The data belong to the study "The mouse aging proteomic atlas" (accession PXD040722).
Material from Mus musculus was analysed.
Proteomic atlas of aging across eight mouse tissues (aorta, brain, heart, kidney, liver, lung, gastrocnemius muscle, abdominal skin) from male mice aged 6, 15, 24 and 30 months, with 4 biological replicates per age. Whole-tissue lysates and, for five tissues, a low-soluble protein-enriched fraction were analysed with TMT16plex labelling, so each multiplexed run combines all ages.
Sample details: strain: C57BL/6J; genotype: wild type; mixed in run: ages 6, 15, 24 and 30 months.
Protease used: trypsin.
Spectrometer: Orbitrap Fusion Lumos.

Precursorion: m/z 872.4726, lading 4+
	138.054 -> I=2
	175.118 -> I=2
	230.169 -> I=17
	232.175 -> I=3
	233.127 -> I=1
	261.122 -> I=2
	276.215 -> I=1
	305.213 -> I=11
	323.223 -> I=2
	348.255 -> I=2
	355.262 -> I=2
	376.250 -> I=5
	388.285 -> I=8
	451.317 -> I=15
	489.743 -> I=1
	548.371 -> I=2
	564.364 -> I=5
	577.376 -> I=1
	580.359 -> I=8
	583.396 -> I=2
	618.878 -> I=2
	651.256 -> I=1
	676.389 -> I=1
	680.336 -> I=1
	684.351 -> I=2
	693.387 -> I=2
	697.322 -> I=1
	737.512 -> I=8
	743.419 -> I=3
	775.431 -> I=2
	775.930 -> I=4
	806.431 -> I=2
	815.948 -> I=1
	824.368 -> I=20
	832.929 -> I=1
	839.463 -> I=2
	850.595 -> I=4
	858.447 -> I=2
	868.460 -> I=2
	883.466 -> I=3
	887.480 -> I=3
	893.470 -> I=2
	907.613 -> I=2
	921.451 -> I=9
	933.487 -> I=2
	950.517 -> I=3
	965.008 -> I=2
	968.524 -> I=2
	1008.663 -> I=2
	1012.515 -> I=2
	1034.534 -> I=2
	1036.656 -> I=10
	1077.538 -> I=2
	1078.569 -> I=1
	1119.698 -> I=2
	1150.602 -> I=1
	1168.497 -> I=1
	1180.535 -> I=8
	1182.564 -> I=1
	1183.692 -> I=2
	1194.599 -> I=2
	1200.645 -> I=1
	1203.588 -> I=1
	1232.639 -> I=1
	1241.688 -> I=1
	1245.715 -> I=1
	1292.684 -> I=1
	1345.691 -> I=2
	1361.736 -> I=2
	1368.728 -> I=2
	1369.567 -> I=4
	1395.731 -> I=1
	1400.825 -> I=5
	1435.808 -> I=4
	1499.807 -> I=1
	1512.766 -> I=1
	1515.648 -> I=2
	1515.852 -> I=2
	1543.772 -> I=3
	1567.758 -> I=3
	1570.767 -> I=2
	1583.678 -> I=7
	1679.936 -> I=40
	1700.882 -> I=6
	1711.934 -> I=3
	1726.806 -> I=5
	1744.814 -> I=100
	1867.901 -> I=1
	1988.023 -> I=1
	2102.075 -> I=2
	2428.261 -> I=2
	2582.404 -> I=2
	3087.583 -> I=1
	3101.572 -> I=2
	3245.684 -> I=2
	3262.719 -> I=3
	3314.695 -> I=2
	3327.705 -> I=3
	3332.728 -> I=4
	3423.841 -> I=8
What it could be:
1. [TMTpro]-K[TMTpro]LGEM[Oxidation]W[Oxidation]NNTAADDK[TMTpro]QPYEK[TMTpro] (high)
Explained intensity: 20%; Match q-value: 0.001; Protein's organism: Mus musculus; Measured neutral mass: 3485.861 Da
Peak annotations:
- 305.21: cleaved tag
- 451.32: y1
- 580.36: y2
- 693.39: b6(2+)
- 737.51: b1
- 743.42: y3
- 815.95: y8(2+)
- 850.60: b2
- 893.47: b10(2+)
- 907.61: b3
- 950.52: y5-H2O
- 968.52: y5
- 1008.66: a4
- 1036.66: b4
- 1119.70: b5-CH4SO
- 1183.69: b5
- 1368.73: b6-NH3
- 1400.83: y6
- 1435.81: b7-CH4SO
- 1499.81: b7
- 1515.85: y7
- 2102.08: y13